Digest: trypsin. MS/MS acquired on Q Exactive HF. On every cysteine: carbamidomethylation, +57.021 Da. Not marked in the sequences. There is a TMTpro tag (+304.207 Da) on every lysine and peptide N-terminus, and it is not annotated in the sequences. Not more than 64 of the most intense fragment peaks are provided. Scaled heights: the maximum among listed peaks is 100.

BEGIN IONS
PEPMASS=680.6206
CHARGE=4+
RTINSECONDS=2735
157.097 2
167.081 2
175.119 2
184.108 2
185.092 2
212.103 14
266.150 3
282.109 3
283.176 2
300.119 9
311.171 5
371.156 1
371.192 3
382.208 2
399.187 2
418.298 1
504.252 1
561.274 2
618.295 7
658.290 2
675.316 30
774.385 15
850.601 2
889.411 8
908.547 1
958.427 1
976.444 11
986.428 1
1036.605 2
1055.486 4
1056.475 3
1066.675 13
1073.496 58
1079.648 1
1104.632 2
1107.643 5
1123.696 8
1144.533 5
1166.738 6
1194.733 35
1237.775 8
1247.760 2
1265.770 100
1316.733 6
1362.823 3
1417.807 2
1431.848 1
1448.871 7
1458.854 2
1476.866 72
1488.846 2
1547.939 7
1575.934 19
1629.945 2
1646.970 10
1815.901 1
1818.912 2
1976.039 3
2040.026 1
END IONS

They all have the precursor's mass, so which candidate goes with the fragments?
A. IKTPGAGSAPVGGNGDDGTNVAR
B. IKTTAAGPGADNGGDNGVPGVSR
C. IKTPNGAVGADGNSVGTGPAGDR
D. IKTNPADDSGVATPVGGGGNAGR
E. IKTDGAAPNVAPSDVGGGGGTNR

Candidate E. Matched b and y fragment ions: 4 for A, 3 for B, 3 for C, 3 for D and 20 for E.

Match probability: 99%
Ions assigned: 157.097 internal VG, 167.081 internal PS-H2O, 175.119 y1, 184.108 internal PN-CO, 185.092 internal PS, 212.103 internal PN, 282.109 internal PSD-H2O, 300.119 internal PSD, 311.171 internal PNV, 371.156 internal APSD, 382.208 internal APNV, 399.187 internal PSDV, 418.298 b1, 504.252 y5, 561.274 y6, 618.295 y7, 658.290 y8-NH3, 675.316 y8, 774.385 y9, 850.601 b2, 889.411 y10, 958.427 y11-H2O, 976.444 y11, 1055.486 y12-H2O, 1056.475 y12-NH3, 1066.675 b4, 1073.496 y12, 1123.696 b5, 1144.533 y13, 1166.738 a6, 1194.733 b6, 1237.775 a7, 1247.760 b7-H2O, 1265.770 b7, 1362.823 b8, 1448.871 a9, 1458.854 b9-H2O, 1476.866 b9, 1547.939 a10, 1575.934 b10, 1629.945 b11-NH3, 1646.970 b11